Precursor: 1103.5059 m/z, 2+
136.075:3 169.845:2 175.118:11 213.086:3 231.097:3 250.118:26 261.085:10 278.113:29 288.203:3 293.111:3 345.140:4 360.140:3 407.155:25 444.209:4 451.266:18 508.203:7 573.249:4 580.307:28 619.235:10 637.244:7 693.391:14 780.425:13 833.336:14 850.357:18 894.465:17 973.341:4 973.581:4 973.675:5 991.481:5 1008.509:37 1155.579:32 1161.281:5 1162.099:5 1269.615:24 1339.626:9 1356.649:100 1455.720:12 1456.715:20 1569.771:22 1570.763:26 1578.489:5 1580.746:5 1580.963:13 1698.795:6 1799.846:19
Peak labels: y1 (175.118); y2 (288.203); y3 (451.266); y4 (580.307); y5 (693.391); y6 (780.425); y7 (894.465); y8 (1008.509); y9 (1155.579); y10 (1269.615); y11 (1356.649); y12 (1455.720); y13 (1569.771); y14 (1698.795); y15 (1799.846); b2 (278.113); b3 (407.155); b4 (508.203); b5 (637.244); b7 (850.357); y8-NH3 (991.481); y11-NH3 (1339.626); b2-NH3 (261.085); b5-H2O (619.235); b7-NH3 (833.336); a2 (250.118); int(ET-H2O) (213.086); int(ET) (231.097); int(YE) (293.111); int(TEN) (345.140); int(ETE) (360.140); int(TENV) (444.209); Imm-Y (136.075); y12 isotope (1456.715); y13 isotope (1570.763)
Top hit: NYETENVSNFNNSIEYLR (confidence 99%)
Mods: none | Chemical formula: C95H140N26O35 | Precursor error: -0.1 ppm | Matched intensity: 92% | Protein: Clathrin heavy chain (SS50377_14164, V6LQ88) | Protein positions: 1306-1323 | Protein's organism: Spironucleus salmonicida | Neutral mass: 2204.997 Da | Residues whose order the peaks leave open: N1-Y2

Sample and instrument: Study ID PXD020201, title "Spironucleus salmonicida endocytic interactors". Source species: Spironucleus salmonicida. The sample: extract: native anti-HA co-immunoprecipitation eluate. Proteins were proteolysed with trypsin. These spectra were measured on Orbitrap Fusion Lumos.